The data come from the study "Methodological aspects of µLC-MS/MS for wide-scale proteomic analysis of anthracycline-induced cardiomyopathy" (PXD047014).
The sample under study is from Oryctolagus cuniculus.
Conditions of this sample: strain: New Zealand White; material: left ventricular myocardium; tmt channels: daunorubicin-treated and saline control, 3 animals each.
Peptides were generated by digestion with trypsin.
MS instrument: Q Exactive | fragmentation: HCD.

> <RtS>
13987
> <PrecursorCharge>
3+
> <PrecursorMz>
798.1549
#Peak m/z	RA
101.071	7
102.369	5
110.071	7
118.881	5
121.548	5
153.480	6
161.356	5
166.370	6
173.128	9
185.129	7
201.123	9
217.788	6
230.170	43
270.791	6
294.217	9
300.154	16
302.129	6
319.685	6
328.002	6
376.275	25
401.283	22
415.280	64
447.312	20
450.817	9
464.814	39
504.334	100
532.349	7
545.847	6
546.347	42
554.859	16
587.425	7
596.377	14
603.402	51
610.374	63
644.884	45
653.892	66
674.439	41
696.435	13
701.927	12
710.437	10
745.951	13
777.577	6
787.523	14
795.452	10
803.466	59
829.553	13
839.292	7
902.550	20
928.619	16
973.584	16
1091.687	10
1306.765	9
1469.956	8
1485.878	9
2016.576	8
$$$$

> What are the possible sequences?
1) (tmt)-K(tmt)LEVYQSIADLAVGAK(tmt) [99%]

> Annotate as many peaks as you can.
immonium Q at 101.071, SI-28 internal at 173.128, IA internal at 185.129, SI internal at 201.123, tag ion at 230.170, b1(2+) at 294.217, IAD internal at 300.154, y1 at 376.275, b3(2+) at 415.280, y2 at 447.312, b4(2+) at 464.814, y3 at 504.334, b5(2+) at 546.347, b1 at 587.425, y4 at 603.402, b6(2+) at 610.374, b7-18(2+) at 644.884, b7(2+) at 653.892, y5 at 674.439, b8(2+) at 710.437, b9(2+) at 745.951, y6 at 787.523, b10(2+) at 803.466, b3 at 829.553, y7 at 902.550, b4 at 928.619, y8 at 973.584, b5 at 1091.687, b7 at 1306.765

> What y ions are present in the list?
y1, y2, y3, y4, y5, y6, y7 and y8.

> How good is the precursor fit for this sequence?
Calculation gives m/z 798.1521, hence an error of +3.5 ppm.

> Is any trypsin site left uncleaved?
The sequence shows 1: after K1.